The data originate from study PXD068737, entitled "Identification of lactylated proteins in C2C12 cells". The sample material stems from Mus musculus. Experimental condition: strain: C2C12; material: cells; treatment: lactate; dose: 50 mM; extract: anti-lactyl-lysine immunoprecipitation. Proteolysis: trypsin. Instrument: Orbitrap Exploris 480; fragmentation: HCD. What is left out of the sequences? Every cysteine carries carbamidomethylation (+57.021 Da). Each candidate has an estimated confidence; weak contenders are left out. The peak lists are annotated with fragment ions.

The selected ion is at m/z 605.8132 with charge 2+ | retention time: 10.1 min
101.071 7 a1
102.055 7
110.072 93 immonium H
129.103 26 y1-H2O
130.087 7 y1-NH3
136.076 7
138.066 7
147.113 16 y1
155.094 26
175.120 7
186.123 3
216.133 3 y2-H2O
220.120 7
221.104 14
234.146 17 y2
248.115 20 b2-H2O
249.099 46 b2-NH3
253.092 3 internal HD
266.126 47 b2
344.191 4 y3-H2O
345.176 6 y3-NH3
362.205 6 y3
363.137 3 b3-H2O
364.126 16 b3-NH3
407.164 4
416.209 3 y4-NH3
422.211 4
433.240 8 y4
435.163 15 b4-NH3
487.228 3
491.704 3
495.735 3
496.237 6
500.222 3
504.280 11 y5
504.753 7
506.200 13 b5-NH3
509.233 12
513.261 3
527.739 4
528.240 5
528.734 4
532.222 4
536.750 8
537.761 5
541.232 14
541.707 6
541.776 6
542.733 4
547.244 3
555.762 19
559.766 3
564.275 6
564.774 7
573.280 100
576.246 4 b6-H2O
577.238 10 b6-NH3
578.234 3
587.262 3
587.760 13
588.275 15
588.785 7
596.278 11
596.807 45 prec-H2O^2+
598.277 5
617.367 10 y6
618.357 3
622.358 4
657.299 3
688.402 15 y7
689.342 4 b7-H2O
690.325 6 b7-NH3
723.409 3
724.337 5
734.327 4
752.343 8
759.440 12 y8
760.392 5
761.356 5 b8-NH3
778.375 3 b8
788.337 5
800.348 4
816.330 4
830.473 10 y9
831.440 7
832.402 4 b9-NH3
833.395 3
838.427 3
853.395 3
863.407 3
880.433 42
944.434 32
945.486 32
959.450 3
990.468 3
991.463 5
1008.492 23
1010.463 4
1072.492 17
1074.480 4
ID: QHDAAALAAQSK
How sure: 0.99
Other contenders: nothing close
Mods: none | Monoisotopic mass: 1209.6102 Da | Bond coverage: 10 of 11 | Protein match: Actin-binding LIM protein 1 (Ablim1, E9Q9C1)